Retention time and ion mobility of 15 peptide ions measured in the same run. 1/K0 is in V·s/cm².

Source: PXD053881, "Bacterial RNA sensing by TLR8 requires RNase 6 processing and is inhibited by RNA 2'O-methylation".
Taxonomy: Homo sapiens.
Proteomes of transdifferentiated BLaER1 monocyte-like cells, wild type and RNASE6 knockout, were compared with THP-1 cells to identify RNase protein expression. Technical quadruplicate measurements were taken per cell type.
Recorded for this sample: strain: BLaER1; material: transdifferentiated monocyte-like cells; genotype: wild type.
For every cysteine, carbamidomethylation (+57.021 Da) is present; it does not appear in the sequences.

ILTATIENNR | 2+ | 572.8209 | 26.9 min | 0.887
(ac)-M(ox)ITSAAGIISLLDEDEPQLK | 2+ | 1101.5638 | 95.2 min | 1.370
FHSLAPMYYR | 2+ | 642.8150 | 40.2 min | 0.947
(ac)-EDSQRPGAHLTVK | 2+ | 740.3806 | 12.4 min | 0.978
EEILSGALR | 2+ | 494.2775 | 41.2 min | 0.837
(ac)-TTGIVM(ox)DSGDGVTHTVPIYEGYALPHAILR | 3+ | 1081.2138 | 79.5 min | 1.193
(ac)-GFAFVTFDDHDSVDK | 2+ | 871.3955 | 73.3 min | 1.112
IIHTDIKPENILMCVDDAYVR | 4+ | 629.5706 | 76.6 min | 0.821
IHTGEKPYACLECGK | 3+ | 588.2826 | 17.3 min | 0.835
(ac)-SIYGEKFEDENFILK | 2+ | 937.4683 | 79.3 min | 1.148
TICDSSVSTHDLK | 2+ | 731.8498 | 18.6 min | 1.049
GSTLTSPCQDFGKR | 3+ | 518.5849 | 24.8 min | 0.785
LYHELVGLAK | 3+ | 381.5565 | 37.7 min | 0.708
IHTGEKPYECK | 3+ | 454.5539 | 6.4 min | 0.711
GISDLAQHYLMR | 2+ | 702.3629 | 66.9 min | 1.033